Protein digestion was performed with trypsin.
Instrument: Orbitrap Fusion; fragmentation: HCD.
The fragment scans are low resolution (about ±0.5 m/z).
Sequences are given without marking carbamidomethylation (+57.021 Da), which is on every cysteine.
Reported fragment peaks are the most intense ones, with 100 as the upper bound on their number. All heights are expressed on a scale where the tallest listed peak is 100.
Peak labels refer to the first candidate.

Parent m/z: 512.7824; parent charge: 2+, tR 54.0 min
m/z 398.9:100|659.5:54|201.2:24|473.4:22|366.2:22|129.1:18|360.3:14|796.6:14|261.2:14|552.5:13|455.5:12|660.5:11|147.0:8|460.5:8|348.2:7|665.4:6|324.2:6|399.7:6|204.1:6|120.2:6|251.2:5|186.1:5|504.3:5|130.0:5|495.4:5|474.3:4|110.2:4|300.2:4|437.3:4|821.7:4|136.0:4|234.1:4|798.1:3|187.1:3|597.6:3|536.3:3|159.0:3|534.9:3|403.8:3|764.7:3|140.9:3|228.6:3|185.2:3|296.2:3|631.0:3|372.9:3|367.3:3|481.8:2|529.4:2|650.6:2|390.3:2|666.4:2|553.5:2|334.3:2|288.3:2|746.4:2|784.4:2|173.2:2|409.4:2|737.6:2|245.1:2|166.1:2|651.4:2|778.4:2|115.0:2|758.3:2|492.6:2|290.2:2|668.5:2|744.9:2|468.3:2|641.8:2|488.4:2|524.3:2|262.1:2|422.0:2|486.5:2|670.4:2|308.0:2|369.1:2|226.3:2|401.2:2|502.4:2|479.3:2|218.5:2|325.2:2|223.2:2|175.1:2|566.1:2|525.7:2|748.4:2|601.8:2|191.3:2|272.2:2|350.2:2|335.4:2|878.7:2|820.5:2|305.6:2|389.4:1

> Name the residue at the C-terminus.
K, lysine.

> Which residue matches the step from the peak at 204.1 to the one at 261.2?
The residue mass of glycine (G) is 57.0, which matches the gap of 57.1.

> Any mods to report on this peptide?
No.

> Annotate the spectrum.
y1+ (147.0); y2+ (204.1); y3+ (261.2); y4+ (360.3); y5+ (473.4); y6+ (659.5); y7+ (796.6); y7++ (398.9); y8++ (455.5); b3+ (366.2); b4+ (552.5); b5+ (665.4); b6+ (764.7); y1-H2O+ (129.1); b3-H2O+ (348.2); b6-H2O+ (746.4); a2+ (201.2); immonium H (110.2); b3+ isotope (367.3); y5+ isotope (474.3); b4+ isotope (553.5); y6+ isotope (660.5); b5+ isotope (666.4)

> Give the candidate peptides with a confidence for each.
- DIHWIVGGK [99%]

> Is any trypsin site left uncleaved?
There are none.